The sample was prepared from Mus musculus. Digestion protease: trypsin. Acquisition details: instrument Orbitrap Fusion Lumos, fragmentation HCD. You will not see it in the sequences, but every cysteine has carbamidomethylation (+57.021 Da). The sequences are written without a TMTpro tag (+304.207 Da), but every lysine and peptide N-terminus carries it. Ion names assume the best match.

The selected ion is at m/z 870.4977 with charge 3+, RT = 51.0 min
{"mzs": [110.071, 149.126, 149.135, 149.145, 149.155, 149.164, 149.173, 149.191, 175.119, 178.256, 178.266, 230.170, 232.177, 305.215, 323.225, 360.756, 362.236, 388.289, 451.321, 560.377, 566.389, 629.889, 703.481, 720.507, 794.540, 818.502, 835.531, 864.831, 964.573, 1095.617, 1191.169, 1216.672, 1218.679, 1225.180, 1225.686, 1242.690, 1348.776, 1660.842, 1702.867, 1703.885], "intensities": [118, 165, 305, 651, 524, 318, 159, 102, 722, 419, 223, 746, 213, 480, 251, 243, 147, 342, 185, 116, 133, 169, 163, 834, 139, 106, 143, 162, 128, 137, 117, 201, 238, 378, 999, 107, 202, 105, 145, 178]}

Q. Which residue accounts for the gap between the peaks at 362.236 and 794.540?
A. Subtraction gives 432.304, which matches the residue mass of lysine (K) with a TMTpro tag (432.302).

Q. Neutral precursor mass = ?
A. In daltons, 2608.471, from (m/z − 1.00728) × 3.

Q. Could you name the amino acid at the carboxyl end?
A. Arginine, written R.

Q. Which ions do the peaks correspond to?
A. 175.119 (y1) | 305.215 (cleaved tag) | 360.756 (y3^2+) | 362.236 (b1) | 629.889 (b6^2+) | 703.481 (y3-NH3) | 720.507 (y3) | 794.540 (b2) | 818.502 (y4-NH3) | 835.531 (y4) | 864.831 (parent-NH3^3+) | 964.573 (y5) | 1095.617 (y6) | 1702.867 (y11)

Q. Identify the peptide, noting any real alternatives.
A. GKLSYTQQMEDLKR
Estimated confidence: very likely, 90%

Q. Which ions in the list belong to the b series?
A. b1, b2 and b6.